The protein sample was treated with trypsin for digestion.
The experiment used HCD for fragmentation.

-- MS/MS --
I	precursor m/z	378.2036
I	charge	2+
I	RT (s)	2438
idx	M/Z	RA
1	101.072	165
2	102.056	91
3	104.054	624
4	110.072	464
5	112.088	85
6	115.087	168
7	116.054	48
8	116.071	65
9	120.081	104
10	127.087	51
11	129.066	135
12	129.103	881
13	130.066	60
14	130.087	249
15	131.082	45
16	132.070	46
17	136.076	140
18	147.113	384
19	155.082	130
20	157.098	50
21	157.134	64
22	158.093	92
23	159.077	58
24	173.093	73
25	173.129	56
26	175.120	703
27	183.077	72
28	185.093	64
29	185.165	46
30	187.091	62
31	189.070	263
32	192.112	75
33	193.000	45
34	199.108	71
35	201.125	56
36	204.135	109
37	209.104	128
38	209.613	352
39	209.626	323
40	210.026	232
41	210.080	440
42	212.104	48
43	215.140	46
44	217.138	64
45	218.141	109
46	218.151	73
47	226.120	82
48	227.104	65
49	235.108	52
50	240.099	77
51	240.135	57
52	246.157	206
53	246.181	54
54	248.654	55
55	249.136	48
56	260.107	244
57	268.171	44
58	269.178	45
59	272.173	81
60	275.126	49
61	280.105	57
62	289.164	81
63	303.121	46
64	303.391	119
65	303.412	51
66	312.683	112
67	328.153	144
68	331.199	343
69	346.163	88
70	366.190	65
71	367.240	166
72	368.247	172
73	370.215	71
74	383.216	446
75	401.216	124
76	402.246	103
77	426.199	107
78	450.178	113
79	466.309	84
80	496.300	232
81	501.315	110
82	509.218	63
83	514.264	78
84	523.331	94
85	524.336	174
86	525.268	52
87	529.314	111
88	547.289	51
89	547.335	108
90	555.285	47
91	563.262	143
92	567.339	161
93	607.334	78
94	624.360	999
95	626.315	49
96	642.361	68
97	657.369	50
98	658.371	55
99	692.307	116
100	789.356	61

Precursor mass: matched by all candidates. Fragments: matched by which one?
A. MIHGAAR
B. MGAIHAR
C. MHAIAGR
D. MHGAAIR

Answer: B

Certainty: secure
Explained peaks: 104.054 is imm(M), 110.072 is imm(H), 112.088 is imm(R-NH3), 158.093 is y(1)-NH3, 175.120 is y(1), 189.070 is b(2), 246.157 is y(2), 248.654 is y(4)^2, 260.107 is b(3), 312.683 is y(6)^2, 366.190 is y(3)-NH3, 383.216 is y(3), 496.300 is y(4), 567.339 is y(5), 607.334 is y(6)-NH3, 624.360 is y(6)